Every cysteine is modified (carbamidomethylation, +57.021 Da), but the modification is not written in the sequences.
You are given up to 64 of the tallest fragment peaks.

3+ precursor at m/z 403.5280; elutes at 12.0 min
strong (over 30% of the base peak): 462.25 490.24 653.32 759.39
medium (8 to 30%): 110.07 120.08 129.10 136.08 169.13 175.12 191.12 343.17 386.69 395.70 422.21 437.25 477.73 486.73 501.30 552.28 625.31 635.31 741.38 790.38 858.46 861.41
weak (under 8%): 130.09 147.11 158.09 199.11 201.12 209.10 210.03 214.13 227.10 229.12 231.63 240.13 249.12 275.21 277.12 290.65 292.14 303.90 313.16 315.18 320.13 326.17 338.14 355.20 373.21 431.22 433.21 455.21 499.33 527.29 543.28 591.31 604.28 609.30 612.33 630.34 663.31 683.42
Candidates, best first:
#1 AFEAHTDYVR	0.99
Modifications: none
Precursor error: -0.0 ppm
Bond coverage: 6 of 9
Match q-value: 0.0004
Protein: Beta'-coat protein (PPAR00522_LOCUS19012, A0A7S0VFA5)
Neutral mass: 1207.562 Da
Order not fixed by the main ion series: A1-E3, Y8-V9
Fragment assignments: 175.12 y1, 437.25 y3, 552.28 y4, 653.32 y5, 790.38 y6, 395.70 y6²⁺, 861.41 y7, 431.22 y7²⁺, 158.09 y1-NH3, 386.69 y6-H2O²⁺, 422.21 y7-H2O²⁺, 486.73 y8-H2O²⁺, 191.12 a2, 209.10 internal-AH, 249.12 internal-FE-CO, 277.12 internal-FE, 110.07 imm. H, 120.08 imm. F, 136.08 imm. Y
Likely interfering peptide: GREFYPVEEPEKK [z=4] - 147.11 y1, 214.13 b2, 275.21 y2, 343.17 b3, 490.24 b4, 501.30 y4, 858.46 y7

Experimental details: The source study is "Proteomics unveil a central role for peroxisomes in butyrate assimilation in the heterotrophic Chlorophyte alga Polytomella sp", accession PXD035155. This sample is of Polytomella sp. SAG 198.80 origin. The sample: strain: SAG 198.80; material: cells; medium: HAP medium with acetate (1 gC/L); time: exponential growth phase. Protein cleavage by trypsin. The mass spectrometer was Q Exactive HF.